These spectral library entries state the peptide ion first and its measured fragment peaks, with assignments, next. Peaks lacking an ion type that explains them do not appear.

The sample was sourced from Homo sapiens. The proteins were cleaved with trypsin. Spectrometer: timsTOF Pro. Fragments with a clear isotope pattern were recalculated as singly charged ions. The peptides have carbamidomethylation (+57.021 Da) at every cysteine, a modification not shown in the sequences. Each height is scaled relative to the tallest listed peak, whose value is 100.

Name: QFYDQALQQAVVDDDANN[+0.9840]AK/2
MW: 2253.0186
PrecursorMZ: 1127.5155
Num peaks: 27
333.177 3 y3
439.196 3 b3
447.218 6 y4
518.258 3 y5
554.225 5 b4
633.287 2 y6
665.256 5 b5-NH3
682.284 8 b5
736.295 20 b6-NH3
748.309 5 y7
753.322 10 b6
848.387 2 b7-H2O
849.378 5 b7-NH3
863.337 10 y8
866.403 6 b7
962.407 14 y9
977.443 4 b8-NH3
994.476 2 b8
1061.477 11 y10
1122.517 2 b9
1132.521 13 y11
1193.560 2 b10
1243.541 2 y12-NH3
1260.571 2 y12
1292.637 3 b11
1572.765 2 y15
2254.031 100 prec
Conf.: probable
Alternatives: QFYDQALQQAVVDDDAN[+0.9840]NAK [unlikely]

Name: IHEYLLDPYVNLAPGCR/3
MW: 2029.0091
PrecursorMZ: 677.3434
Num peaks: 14
474.233 8 internal PYVN
489.221 54 y4
491.255 11 b8²⁺
543.253 19 b4
560.261 100 y5
587.319 11 internal PYVNL
656.331 21 b5
673.343 49 y6
735.883 9 b12²⁺
769.427 24 b6
787.388 29 y7
884.453 84 b7
981.508 12 b8
1357.667 23 b11
Conf.: confident